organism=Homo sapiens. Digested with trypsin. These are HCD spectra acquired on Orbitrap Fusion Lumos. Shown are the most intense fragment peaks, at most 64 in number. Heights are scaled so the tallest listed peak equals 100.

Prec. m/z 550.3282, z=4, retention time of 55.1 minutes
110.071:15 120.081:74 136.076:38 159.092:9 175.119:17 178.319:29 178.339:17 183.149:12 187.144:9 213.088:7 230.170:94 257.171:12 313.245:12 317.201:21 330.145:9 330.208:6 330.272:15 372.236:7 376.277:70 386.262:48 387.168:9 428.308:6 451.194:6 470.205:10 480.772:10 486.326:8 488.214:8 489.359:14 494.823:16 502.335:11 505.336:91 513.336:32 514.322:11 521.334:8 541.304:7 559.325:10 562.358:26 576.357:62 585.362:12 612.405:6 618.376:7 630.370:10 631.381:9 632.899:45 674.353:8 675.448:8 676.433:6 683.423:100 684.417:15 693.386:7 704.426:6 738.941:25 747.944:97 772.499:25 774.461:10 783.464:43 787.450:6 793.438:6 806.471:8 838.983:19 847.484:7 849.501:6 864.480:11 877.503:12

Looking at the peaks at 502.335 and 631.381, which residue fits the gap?
Difference 129.046, in line with glutamate (E) (residue mass 129.043).

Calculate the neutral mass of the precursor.
The expression (m/z − 1.00728) × 4 evaluates to 2197.284 Da.

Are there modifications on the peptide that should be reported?
Yes, specifically a TMT 6/10/11-plex tag on K2 and a TMT 6/10/11-plex tag on K9.

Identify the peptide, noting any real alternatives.
FK[TMT6plex]QAETLYK[TMT6plex]EILTR
Estimated probability: 99%

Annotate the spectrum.
immonium F 120.081
immonium Y 136.076
y1 175.119
cleaved tag 230.170
b3++ 317.201
int(K[TMT6plex]Q) 486.326
y6++ 494.823
y4 502.335
b2 505.336
int(YK[TMT6plex]) 521.334
y7++ 576.357
y5 631.381
y8++ 632.899
a4 676.433
y9++ 683.423
y13+++ 684.417
b4 704.426
y10-H2O++ 738.941
y10++ 747.944
y11-H2O++ 774.461
y11++ 783.464
y12-NH3++ 838.983
y12++ 847.484